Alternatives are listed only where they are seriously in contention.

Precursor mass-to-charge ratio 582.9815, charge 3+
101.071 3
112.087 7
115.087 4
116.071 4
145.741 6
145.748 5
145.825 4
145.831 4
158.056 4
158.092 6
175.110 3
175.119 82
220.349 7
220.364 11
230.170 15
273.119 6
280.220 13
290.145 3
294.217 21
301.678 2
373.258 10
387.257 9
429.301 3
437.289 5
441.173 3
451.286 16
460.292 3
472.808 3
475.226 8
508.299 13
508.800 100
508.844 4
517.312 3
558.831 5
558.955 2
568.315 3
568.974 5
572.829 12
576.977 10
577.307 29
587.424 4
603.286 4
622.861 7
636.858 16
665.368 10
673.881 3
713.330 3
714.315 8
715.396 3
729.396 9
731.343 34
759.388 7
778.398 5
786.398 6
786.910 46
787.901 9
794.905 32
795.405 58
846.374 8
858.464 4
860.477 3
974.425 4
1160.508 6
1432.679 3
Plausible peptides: {"(+229.16)-K(+229.16)WQDQQGQDR": "confident, 99%"}
Mods: a TMT 6/10/11-plex tag on the N-terminus and a TMT 6/10/11-plex tag on K1
Formula: C69[13C]8H121N21[15N]2O23
Calculated mass: 1745.9215 Da
Explained intensity: 65%
Cleavages seen: 9 of 9
Protein: Single-stranded DNA-binding protein (DQK91_13305, A0A6P1ZJ08)
Residues: 86-95
Species: Oceanidesulfovibrio marinus
Order not fixed by the main ion series: none
Peaks accounted for: 175.119 y1 | 290.145 y2 | 475.226 y4 | 603.286 y5 | 731.343 y6 | 846.374 y7 | 974.425 y8 | 1160.508 y9 | 587.424 b1 | 294.217 b1²⁺ | 387.257 b2²⁺ | 451.286 b3²⁺ | 508.800 b4²⁺ | 572.829 b5²⁺ | 636.858 b6²⁺ | 665.368 b7²⁺ | 729.396 b8²⁺ | 786.910 b9²⁺ | 158.092 y1-NH3 | 273.119 y2-NH3 | 713.330 y6-H2O | 714.315 y6-NH3 | 778.398 b9-NH3²⁺ | 576.977 p-H2O³⁺ | 577.307 p-NH3³⁺ | 101.071 immonium Q | 112.087 immonium R-NH3 | 230.170 intact tag

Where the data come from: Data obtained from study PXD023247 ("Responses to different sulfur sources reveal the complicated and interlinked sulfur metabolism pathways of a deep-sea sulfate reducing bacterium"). Source species: Oceanidesulfovibrio marinus. Experimental condition: run type: fraction series; strain: CS1; material: cells. Enzyme used for proteolysis: trypsin. How were the spectra acquired? On Q Exactive Plus, using HCD.